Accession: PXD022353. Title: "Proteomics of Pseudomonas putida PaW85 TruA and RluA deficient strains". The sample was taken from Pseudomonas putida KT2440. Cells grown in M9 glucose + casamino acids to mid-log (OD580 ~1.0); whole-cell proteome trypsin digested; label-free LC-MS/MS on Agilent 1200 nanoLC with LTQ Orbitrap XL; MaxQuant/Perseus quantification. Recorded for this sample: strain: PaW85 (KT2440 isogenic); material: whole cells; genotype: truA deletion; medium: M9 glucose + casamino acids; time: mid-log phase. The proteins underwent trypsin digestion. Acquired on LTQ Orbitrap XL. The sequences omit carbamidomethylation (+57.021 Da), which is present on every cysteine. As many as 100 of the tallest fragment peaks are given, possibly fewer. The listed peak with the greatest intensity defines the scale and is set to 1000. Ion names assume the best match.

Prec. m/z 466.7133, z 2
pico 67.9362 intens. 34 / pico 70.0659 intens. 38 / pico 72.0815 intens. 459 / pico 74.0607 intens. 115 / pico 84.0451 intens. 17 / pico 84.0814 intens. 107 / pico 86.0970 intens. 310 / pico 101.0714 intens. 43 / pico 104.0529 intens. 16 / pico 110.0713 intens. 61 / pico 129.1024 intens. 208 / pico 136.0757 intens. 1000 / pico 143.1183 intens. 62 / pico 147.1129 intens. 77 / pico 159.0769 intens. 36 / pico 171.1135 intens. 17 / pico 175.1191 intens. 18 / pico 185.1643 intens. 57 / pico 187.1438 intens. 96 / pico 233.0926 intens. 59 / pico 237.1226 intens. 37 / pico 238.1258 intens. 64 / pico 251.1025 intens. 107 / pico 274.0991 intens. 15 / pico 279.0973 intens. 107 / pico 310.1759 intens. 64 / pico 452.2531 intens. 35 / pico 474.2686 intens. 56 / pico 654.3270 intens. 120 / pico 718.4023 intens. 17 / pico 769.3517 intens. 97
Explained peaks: y_1 (147.1129), y_2 (310.1759), y_4 (452.2531), y_6 (654.3270), y_7 (769.3517), b_2 (279.0973), y_1-H2O (129.1024), a_2 (251.1025), imm. K-NH3 (84.0814), imm. M (104.0529), imm. Y (136.0757)
Shortlist:
  YDAMAAYK: 99%
Mods: none
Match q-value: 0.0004
Order not fixed by the main ion series: A3-M4